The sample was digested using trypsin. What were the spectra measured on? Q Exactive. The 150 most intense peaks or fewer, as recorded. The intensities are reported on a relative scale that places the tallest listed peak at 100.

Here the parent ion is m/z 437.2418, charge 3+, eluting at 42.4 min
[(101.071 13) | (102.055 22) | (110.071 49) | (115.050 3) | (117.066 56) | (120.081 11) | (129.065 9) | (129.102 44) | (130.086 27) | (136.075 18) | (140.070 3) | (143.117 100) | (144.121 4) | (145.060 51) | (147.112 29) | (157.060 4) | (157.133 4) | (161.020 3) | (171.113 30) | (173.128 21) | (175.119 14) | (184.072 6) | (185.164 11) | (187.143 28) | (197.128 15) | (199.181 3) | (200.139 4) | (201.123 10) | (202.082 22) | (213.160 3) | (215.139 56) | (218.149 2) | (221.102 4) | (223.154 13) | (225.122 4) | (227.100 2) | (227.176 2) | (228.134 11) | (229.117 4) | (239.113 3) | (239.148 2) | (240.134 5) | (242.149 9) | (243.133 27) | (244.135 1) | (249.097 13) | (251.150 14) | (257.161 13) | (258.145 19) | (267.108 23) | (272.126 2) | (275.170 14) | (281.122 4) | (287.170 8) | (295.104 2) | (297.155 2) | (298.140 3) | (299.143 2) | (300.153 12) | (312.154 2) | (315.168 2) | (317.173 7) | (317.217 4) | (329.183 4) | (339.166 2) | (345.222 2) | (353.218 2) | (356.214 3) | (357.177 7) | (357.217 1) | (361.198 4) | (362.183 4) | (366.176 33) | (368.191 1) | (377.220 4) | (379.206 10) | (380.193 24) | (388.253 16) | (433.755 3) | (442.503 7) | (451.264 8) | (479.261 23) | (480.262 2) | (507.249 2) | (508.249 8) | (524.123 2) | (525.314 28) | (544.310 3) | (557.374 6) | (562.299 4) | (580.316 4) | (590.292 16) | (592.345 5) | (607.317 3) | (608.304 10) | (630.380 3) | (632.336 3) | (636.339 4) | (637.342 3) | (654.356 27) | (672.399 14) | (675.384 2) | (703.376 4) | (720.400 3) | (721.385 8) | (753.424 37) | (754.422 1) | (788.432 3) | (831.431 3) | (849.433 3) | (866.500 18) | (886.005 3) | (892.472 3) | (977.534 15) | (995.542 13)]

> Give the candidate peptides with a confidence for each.
SGGIELVEHIQK 0.99

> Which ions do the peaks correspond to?
117.066  a2
145.060  b2
110.071  H immonium
129.102  y1-H2O
753.424  y6
366.176  int(VEH)
147.112  y1
525.314  y4
130.086  y1-NH3
654.356  y5
380.193  int(EHI)
479.261  int(LVEH)
102.055  E immonium
202.082  b3
258.145  y2-NH3
866.500  y7
388.253  y3
977.534  y8-H2O
275.170  y2
995.542  y8
257.161  y2-H2O
101.071  Q immonium
300.153  int(GIE)
228.134  int(GGI)
379.206  int(HIQ)
508.249  int(EHIQ)
287.170  a4
357.177  int(GGIE)
184.072  b3-H2O
636.339  y5-H2O
362.183  int(EHI-H2O)
377.220  y6++
637.342  y5-H2O M+1
433.755  y7++
356.214  int(IEL)
297.155  b4-H2O
315.168  b4
480.262  int(LVEH) M+1
754.422  y6 M+1